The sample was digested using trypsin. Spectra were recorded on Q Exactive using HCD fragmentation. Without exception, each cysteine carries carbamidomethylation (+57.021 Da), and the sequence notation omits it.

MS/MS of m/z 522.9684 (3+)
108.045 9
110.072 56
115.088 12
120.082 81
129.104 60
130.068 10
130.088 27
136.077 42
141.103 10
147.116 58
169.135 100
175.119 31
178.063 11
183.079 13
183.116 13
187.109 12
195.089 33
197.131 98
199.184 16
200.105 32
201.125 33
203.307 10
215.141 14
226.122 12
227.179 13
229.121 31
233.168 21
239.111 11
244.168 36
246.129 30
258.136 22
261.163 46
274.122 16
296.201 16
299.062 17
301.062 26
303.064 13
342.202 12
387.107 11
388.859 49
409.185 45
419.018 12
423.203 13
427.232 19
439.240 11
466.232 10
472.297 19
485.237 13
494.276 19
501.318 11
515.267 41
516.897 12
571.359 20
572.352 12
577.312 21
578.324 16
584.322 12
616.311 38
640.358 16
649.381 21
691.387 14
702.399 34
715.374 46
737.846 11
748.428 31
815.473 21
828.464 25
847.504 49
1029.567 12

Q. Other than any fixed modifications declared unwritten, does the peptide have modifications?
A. None.

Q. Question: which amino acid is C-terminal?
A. Arginine, symbol R.

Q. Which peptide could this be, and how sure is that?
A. AQLPVMVIVTPQDR (confidence 99%)

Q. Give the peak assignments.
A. 715.374 is y6 | 515.267 is y4 | 616.311 is y5 | 200.105 is b2 | 748.428 is y13++ | 175.119 is y1 | 828.464 is y7 | 258.136 is y4++ | 640.358 is b6 | 183.079 is b2-NH3

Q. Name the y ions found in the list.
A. y1, y4, y5, y6, y7 and y13.

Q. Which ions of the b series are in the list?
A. b2 and b6.

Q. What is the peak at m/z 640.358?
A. m/z 640.358 represents b6, namely the first 6 residues (AQLPVM), charge 1+.

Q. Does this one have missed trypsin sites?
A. None present.